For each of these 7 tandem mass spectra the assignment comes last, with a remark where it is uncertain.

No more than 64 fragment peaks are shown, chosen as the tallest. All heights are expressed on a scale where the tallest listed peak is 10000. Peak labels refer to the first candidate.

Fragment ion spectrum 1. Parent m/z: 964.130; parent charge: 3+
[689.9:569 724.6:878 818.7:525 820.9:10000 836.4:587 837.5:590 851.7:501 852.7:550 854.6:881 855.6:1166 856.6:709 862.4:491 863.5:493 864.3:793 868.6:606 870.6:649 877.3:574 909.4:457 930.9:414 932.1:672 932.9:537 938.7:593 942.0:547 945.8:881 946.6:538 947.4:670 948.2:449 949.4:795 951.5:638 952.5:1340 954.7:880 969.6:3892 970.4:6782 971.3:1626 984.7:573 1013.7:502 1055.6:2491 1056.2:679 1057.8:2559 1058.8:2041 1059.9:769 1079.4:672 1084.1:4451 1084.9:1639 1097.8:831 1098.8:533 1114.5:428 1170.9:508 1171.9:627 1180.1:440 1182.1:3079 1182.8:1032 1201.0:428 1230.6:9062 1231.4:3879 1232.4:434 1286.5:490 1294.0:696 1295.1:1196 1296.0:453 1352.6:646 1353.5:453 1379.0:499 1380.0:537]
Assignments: y(21)(2+) = 1182.1 | y(23)(2+) = 1295.1 | y(6) = 855.6 | b(6) = 724.6 | y(8) = 1097.8 | y(6) iso1 = 856.6 | b(23)(2+) = 1294.0 | y(6)-H2O = 837.5 | y(7) = 984.7 | y(11) iso1 = 1380.0 | y(8) iso1 = 1098.8 | y(13)(2+) = 818.7 | y(11) = 1379.0
Candidate: WDEPPVGPFGTAEKPAIIESWYDER picked at isotope +1 [0.45] / another sequence or form [0.55]

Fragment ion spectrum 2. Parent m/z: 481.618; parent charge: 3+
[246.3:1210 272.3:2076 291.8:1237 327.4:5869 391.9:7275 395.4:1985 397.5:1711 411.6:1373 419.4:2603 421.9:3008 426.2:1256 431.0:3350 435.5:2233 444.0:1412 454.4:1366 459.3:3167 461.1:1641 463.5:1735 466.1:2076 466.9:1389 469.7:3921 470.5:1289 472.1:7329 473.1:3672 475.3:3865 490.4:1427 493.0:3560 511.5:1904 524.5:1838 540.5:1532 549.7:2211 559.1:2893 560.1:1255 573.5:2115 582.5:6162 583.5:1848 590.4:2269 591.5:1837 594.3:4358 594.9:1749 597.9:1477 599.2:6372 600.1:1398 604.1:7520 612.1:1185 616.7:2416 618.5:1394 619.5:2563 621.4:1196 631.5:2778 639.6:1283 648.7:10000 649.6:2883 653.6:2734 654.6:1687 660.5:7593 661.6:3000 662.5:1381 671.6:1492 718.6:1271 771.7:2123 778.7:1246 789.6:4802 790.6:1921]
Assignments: b(13)(2+) = 648.7 | y(6) = 660.5 | b(8)(2+) = 391.9 | b(12)(2+) = 599.2 | b(6) = 582.5 | b(7)(2+) or y(3)-H2O = 327.4 | y(7) = 789.6 | b(10)(2+) = 493.0 | y(8)(2+) = 431.0 | y(6) iso1 = 661.6 | b(7) = 653.6 | b(9)(2+) = 435.5 | b(11)(2+) = 549.7 | y(5) = 573.5 | y(7)(2+) = 395.4 | y(7) iso1 = 790.6 | b(5) = 511.5 | b(6) iso1 = 583.5 | b(4) = 454.4 | y(2) = 246.3
Candidate: RLAIGAAESDLVVK picked at isotope +1 [0.99]

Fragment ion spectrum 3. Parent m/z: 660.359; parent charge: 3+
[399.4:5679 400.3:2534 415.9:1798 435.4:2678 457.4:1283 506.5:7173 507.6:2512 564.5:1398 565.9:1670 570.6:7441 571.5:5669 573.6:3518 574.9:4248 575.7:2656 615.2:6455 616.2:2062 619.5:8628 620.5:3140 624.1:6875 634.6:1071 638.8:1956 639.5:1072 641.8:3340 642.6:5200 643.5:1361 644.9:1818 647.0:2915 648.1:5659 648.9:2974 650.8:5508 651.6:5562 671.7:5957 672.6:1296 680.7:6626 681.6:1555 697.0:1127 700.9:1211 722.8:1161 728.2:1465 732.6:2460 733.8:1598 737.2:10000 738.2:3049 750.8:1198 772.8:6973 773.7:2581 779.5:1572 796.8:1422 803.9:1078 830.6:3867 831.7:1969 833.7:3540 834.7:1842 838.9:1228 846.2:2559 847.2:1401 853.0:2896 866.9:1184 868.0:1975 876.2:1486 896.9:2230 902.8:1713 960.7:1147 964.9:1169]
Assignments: b(13)(2+) = 737.2 | y(5) = 619.5 | y(4) = 506.5 | b(14)(2+) = 772.8 | b(11)(2+) = 624.1 | b(12)(2+) = 680.7 | y(10)(2+) = 574.9 | b(7) = 830.6 | y(7) = 833.7 | b(10)(2+) = 573.6 | y(5) iso1 = 620.5 | y(3) = 435.4 | b(15)(2+) = 846.2 | y(4) iso1 = 507.6 | y(6) = 732.6 | b(7) iso1 = 831.7 | y(7) iso1 = 834.7 | b(7)(2+) = 415.9 | b(16)(2+) = 902.8 | y(13)(2+) = 750.8 | y(8) = 964.9
Candidate: VELHHVDPSMTLLAFLR picked at isotope +1 [0.99]

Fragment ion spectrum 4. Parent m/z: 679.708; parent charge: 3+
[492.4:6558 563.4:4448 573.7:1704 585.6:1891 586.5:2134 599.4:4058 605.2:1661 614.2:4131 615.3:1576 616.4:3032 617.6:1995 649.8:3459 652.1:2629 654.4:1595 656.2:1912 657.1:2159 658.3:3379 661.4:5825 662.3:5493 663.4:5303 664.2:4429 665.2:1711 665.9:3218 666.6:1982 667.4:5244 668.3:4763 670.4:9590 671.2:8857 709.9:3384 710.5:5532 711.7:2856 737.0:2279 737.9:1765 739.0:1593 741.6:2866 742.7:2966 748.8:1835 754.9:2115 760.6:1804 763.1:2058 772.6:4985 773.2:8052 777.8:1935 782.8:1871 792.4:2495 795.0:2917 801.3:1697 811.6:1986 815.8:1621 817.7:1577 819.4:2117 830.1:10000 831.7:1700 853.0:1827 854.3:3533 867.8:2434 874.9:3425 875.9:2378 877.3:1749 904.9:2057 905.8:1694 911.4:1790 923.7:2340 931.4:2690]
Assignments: y(4) = 492.4 | y(6) = 710.5 | b(15)(2+) = 772.6 | y(5) = 563.4 | b(12)(2+) = 614.2 | b(17)(2+) = 874.9 | y(6) iso1 = 711.7 | b(18)(2+) = 931.4 | y(9) = 923.7 | b(14)(2+) = 737.0 | b(11)(2+) = 585.6 | b(16)(2+) = 801.3
Candidate: EALKEPIAFLGGVFAGM[Oxidation]LR picked at isotope +2 [0.99]

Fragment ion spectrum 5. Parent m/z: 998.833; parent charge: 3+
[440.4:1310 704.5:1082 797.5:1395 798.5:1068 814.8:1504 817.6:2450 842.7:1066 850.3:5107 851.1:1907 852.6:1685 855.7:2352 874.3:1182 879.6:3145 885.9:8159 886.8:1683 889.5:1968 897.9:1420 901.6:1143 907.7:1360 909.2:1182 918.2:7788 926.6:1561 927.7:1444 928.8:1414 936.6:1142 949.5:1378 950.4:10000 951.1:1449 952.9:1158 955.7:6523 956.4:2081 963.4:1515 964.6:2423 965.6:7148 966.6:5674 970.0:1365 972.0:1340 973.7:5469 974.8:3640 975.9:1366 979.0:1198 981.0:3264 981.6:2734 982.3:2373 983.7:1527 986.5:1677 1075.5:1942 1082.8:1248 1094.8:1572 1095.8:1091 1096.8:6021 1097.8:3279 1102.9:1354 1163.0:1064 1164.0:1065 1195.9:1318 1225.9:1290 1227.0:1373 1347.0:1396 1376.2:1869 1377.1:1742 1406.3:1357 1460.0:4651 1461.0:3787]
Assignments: b(19)(2+) = 950.4 | b(18)(2+) = 885.9 | b(10)-H2O = 955.7 | y(11) = 1096.8 | b(10) = 973.7 | b(17)(2+) = 850.3 | b(14) = 1460.0 | b(14) iso1 = 1461.0 | b(10) iso1 = 974.8 | y(11) iso1 = 1097.8 | y(10)-H2O = 981.6 | b(8) = 817.6 | b(16)(2+) = 814.8 | b(11) = 1102.9 | y(12) = 1225.9 | b(22)(2+) = 1082.8 | b(7) = 704.5
Candidate: FGLSADILGVEEDLPAAAEPAPEEAAADIL [0.90]

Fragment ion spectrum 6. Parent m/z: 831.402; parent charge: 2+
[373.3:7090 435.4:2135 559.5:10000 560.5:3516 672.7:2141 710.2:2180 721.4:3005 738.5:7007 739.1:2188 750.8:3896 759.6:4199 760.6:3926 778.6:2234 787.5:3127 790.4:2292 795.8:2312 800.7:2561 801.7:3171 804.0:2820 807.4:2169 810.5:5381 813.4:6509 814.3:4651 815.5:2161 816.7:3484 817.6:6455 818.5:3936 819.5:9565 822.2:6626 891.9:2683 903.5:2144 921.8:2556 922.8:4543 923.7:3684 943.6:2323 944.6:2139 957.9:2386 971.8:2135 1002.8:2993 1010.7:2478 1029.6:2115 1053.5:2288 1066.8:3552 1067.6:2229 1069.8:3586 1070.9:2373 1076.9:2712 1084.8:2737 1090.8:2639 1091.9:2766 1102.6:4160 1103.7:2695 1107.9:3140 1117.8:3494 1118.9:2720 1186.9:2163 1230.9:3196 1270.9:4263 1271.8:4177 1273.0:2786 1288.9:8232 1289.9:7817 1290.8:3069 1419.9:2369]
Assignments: y(4) = 559.5 | b(10) = 1288.9 | b(10) iso1 = 1289.9 | y(3) = 373.3 | prec-H2O(2+) = 822.2 | y(7) = 922.8 | y(6) = 759.6 | b(9) = 1102.6 | y(8) = 1069.8 | y(4) iso1 = 560.5 | b(9)-H2O = 1084.8 | b(9) iso1 = 1103.7 | y(8) iso1 = 1070.9 | y(11)(2+) = 710.2 | y(5) = 672.7
Candidate: ELFSDFYSLWPEK picked at isotope +1 [0.99]

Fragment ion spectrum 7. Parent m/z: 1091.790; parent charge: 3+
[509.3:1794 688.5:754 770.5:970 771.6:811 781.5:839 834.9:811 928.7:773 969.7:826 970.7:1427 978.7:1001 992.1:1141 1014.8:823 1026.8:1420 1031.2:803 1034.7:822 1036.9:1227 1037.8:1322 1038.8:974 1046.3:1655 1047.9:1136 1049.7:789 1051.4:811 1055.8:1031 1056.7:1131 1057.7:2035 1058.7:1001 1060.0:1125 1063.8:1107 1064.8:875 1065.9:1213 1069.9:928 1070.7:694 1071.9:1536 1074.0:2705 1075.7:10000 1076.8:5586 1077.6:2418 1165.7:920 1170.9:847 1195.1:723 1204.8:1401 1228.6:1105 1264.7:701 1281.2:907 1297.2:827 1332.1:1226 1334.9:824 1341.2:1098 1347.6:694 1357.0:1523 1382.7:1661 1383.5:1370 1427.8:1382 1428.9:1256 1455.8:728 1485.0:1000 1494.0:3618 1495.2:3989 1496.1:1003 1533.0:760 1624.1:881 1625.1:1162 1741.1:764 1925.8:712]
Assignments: y(10) = 1075.7 | y(10) iso1 = 1076.8 | y(10)-H2O = 1057.7 | y(4) = 509.3 | b(15) = 1357.0 | y(11) = 1204.8 | b(16) = 1427.8 | b(16) iso1 = 1428.9 | b(11) = 1056.7 | y(9) = 978.7 | y(10)-H2O iso1 = 1058.7 | b(17) = 1485.0 | b(13) = 1170.9 | b(8) = 781.5 | b(10) = 969.7 | b(24)(2+) = 1034.7 | y(15) = 1533.0
Candidate: EAAPEDPASTSGGGEAGPSAGAAEEPPAEATPMDM[Oxidation] picked at isotope +2 [0.65] / EAAPEDPASTSGGGEAGPSAGAAEEPPAEATPM[Oxidation]DM picked at isotope +2 [0.25]
Too few site-determining ions to place the modification firmly.

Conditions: The analysed material came from Selaginella moellendorffii. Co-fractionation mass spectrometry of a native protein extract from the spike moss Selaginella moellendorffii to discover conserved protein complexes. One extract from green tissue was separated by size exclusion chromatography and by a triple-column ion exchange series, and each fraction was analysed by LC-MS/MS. Digested with trypsin. The instrument was Orbitrap Fusion Lumos. Fragment tolerance: 0.5 m/z.